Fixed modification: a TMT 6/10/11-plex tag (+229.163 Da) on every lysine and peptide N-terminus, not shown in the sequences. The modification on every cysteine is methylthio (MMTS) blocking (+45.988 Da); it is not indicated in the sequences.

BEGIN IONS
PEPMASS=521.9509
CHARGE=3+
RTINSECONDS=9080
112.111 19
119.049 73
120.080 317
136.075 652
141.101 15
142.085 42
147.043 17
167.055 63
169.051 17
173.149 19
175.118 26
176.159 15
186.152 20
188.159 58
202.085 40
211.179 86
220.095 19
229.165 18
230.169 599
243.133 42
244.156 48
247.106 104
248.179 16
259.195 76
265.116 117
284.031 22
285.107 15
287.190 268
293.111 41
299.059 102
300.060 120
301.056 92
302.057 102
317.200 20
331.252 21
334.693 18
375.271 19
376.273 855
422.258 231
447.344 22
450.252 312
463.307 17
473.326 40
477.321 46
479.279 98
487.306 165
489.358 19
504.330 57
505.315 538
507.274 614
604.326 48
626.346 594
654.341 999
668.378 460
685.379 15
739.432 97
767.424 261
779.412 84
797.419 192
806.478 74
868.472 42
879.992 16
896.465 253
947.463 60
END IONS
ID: GYGFIEYEK
Certainty: 0.99
Modifications: only the fixed ones; Theoretical neutral mass: 1562.8386 Da; Matched intensity: 83%; Backbone bonds with an ion: 8 of 8; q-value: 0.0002; Precursor neutral mass: 1562.831 Da; Residues whose order the peaks leave open: none
Marked peaks:
| m/z | ion |
|---|---|
| 120.080 | Imm-F |
| 136.075 | Imm-Y |
| 230.169 | intact tag |
| 243.133 | int IE |
| 244.156 | y2-H2O++ |
| 259.195 | a1 |
| 265.116 | int EY-CO |
| 287.190 | b1 |
| 293.111 | int EY |
| 334.693 | y3++ |
| 376.273 | y1 |
| 422.258 | a2 |
| 450.252 | b2 |
| 479.279 | a3 |
| 487.306 | y2-H2O |
| 505.315 | y2 |
| 507.274 | b3 |
| 626.346 | a4 |
| 654.341 | b4 |
| 668.378 | y3 |
| 739.432 | a5 |
| 767.424 | b5 |
| 779.412 | y4-H2O |
| 797.419 | y4 |
| 868.472 | a6 |
| 896.465 | b6 |

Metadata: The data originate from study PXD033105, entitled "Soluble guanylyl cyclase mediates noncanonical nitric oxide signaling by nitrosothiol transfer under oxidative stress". Species listed for the study: Mus musculus and Rattus norvegicus. Protein cleavage by trypsin. The instrument was Q Exactive HF.